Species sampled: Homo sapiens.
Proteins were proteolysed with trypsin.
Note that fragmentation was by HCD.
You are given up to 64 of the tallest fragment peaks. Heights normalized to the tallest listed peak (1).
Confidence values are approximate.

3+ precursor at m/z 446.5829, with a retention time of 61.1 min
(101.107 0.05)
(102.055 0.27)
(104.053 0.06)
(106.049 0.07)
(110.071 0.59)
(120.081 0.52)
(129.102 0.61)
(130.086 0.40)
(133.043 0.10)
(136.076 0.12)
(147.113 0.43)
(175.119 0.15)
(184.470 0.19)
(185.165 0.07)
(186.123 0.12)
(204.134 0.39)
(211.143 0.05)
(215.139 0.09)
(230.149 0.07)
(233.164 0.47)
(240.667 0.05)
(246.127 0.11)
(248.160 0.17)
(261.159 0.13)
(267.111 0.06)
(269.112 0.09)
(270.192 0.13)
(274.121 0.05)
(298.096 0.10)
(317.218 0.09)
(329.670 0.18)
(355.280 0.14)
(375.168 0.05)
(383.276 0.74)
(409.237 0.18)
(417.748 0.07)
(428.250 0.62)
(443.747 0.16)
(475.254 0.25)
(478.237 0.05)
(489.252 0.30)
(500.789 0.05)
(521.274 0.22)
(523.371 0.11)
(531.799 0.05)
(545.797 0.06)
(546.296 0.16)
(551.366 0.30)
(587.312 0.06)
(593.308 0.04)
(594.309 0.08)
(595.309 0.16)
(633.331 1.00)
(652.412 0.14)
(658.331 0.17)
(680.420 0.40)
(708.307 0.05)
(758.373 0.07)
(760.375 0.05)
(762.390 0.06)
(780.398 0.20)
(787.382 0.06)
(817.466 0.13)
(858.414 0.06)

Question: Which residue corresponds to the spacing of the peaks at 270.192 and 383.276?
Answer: Measured gap 113.084 versus residue mass 113.084: a match to leucine or isoleucine (L/I).

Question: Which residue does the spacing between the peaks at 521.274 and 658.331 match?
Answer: Observed 137.057, residue mass 137.059, matched to histidine (H).

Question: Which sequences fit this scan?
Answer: RLLPAEHC[Carbamidomethyl]ITK [confident, 99%]

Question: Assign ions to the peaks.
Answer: 383.276 -> b3, 129.102 -> y1-H2O, 110.071 -> imm(H), 147.113 -> y1, 130.086 -> y1-NH3, 489.252 -> b8++, 551.366 -> b5, 102.055 -> imm(E), 521.274 -> y4, 409.237 -> b7++, 329.670 -> y5++, 248.160 -> y2, 658.331 -> y5, 355.280 -> a3, 270.192 -> b2, 817.466 -> b7, 523.371 -> a5, 246.127 -> internal-C[Carbamidomethyl]I-CO, 133.043 -> imm(C(cam)), 298.096 -> internal-HC[Carbamidomethyl], 215.139 -> internal-IT, 230.149 -> y2-H2O, 858.414 -> y7, 787.382 -> y6, 587.312 -> b10-H2O++, 267.111 -> internal-EH, 545.797 -> b9++, 375.168 -> internal-C[Carbamidomethyl]IT, 240.667 -> b4++, 101.107 -> imm(K), 211.143 -> internal-LP, 274.121 -> internal-C[Carbamidomethyl]I, 478.237 -> y8++

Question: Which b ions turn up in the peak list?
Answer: b2, b3, b4, b5, b7, b8 and b9.

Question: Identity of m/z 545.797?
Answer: For m/z 545.797, the assignment is b9++: the first 9 residues (RLLPAEHCI), charge 2+.